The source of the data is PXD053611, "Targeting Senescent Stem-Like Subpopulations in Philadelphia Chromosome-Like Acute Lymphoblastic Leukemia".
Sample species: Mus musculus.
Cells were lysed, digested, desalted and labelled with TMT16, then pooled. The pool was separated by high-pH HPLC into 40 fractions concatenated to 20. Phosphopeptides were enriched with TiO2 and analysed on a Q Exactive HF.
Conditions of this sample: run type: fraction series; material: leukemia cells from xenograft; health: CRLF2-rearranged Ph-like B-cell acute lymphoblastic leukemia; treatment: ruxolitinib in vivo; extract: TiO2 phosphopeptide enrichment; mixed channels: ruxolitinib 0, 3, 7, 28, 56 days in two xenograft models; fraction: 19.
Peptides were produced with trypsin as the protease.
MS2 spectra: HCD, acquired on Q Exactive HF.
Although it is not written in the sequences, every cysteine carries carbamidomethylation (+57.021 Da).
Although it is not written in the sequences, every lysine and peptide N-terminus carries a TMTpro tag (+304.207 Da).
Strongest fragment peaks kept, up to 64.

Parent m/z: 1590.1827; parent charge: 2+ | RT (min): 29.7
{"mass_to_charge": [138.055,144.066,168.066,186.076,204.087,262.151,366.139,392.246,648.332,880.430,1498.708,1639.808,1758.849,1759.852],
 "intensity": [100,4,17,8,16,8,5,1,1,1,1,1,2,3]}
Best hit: no confident match